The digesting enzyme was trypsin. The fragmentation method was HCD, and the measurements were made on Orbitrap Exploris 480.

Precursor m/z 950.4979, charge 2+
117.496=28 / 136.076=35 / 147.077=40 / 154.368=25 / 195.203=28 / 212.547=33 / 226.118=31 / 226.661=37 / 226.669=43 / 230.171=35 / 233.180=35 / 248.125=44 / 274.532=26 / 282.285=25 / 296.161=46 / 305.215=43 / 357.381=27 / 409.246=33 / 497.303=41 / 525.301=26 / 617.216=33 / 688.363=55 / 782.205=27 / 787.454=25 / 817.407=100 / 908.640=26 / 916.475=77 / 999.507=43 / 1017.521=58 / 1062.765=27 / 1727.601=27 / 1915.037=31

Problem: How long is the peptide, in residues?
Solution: It has 14 residues.

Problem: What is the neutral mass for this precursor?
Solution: The neutral mass is 1898.981 Da, from (m/z − 1.00728) × 2.

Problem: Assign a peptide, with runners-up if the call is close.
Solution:
1) [TMTpro]-GYYEVTPPTLVQTQ (secure)

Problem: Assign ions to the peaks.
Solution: 136.076 = Y immonium, 147.077 = y1, 248.125 = y2, 296.161 = int TPP, 305.215 = whole tag, 409.246 = int PPTL, 497.303 = a2, 525.301 = b2, 688.363 = b3, 817.407 = b4, 916.475 = b5, 999.507 = b6-H2O, 1017.521 = b6